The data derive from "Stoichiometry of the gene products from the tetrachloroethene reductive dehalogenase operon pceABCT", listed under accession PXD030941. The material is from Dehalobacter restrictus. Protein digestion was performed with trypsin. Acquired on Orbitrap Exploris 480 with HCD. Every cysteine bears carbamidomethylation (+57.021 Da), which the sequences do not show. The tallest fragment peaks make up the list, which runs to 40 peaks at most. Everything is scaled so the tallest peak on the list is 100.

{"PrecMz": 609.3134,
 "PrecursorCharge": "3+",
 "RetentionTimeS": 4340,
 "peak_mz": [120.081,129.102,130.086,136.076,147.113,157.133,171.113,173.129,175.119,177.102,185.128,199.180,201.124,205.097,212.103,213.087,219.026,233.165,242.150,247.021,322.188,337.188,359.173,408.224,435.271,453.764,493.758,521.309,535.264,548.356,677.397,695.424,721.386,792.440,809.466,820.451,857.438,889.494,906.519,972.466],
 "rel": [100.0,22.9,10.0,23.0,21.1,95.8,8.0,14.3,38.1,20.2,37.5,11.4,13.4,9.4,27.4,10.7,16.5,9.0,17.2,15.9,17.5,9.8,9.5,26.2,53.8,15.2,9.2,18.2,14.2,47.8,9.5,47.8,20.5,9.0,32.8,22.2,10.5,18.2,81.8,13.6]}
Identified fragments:
175.119  y1+
322.188  y2+
435.271  y3+
548.356  y4+
695.424  y5+
809.466  y6+
906.519  y7+
453.764  y7++
185.128  b2+
242.150  b3+
792.440  y6-NH3+
889.494  y7-NH3+
157.133  a2+
171.113  internal LG
177.102  internal GF-CO
205.097  internal GF
212.103  internal NP
359.173  internal PNF
521.309  internal FILF
120.081  imm F
Peptide call: ALGFDTSNNPNFILFR
Posterior probability: 99%
PTMs: none
Molecular formula: C84H124N22O24
Monoisotopic mass: 1824.9159 Da
Backbone bonds with an ion: 9 of 15
Neutral mass: 1824.918 Da
Residues whose order the peaks leave open: A1-L2, F4-N9